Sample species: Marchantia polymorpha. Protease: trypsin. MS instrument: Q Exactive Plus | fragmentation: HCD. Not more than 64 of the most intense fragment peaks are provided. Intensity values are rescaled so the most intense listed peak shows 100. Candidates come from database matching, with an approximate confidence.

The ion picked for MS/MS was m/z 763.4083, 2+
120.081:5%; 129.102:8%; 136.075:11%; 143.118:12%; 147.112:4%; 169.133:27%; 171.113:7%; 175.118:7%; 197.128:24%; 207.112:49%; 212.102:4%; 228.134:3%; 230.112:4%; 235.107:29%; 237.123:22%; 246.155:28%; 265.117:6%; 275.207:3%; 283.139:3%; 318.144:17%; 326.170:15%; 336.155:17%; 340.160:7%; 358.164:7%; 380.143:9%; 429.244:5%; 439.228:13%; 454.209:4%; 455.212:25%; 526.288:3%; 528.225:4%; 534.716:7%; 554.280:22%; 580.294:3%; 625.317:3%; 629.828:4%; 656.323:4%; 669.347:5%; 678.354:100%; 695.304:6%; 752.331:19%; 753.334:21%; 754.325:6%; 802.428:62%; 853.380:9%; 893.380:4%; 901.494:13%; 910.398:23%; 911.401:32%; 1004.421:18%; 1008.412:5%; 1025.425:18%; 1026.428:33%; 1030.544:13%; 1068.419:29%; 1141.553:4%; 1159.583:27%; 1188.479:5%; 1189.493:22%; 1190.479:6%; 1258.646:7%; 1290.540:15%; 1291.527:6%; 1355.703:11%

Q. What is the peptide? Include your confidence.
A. AVPVEEVPSDDLKK, high, 99%

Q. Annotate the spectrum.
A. 147.112 (y1); 275.207 (y2); 802.428 (y7); 901.494 (y8); 1030.544 (y9); 1159.583 (y10); 580.294 (y10^2); 1258.646 (y11); 629.828 (y11^2); 1355.703 (y12); 678.354 (y12^2); 171.113 (b2); 625.317 (b6); 129.102 (y1-H2O); 669.347 (y12-H2O^2); 143.118 (a2); 326.170 (internal-PVE); 455.212 (internal-PVEE); 528.225 (internal-PSDDL); 554.280 (internal-PVEEV); 656.323 (internal-PSDDLK)
Probably mixed in: SFTYDGTGGYNDAR/2 at m/z 762.33, with 175.118 (y1); 235.107 (b2); 246.155 (y2); 336.155 (b3); 695.304 (y6); 752.331 (y7); 853.380 (y8); 910.398 (y9); 1025.425 (y10)